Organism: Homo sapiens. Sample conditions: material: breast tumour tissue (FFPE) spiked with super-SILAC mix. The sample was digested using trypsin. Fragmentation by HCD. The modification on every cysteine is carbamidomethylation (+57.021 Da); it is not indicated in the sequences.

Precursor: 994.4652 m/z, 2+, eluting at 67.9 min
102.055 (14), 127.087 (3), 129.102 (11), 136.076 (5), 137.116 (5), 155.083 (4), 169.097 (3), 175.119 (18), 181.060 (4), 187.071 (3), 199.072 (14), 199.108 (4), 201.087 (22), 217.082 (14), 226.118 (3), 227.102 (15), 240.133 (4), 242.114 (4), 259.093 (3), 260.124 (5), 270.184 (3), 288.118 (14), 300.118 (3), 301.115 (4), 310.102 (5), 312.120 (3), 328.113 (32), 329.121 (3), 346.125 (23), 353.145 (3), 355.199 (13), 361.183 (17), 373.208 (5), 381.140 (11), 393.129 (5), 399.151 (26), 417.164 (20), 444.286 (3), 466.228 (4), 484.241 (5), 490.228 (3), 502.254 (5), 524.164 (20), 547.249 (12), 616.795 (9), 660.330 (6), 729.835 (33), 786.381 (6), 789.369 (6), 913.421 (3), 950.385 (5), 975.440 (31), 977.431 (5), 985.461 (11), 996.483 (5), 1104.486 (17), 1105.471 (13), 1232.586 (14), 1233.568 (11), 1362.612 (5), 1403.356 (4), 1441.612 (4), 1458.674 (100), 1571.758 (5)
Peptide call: ESEALPEKEGEELGEGER [99%]
Chemical formula: C81H130N22O36
Protein match: Caveolae-associated protein 1 (CAVIN1, Q6NZI2)
Residues: 174-191
Organism: Homo sapiens
Precursor neutral mass: 1986.916 Da
Peaks accounted for:
mz,ion
1458.67,y(13)
729.84,y(13)²⁺
328.11,b(3)-H2O
975.44,y(9)
399.15,b(4)-H2O
346.13,b(3)
201.09,int(EA)
417.16,b(4)
175.12,y(1)
1104.49,y(10)
361.18,y(3)
227.10,int(PE)
1232.59,y(11)
199.07,b(2)-H2O
102.06,a(1)
217.08,b(2)
288.12,int(SEA)
355.20,int(PEK)
547.25,y(5)
985.46,parent-H2O²⁺
616.80,y(11)²⁺
789.37,y(7)
660.33,y(6)
786.38,y(14)²⁺
1571.76,y(14)
484.24,int(PEKE)
199.11,int(PE-CO)
490.23,y(4)
259.09,int(EE)
187.07,int(EG)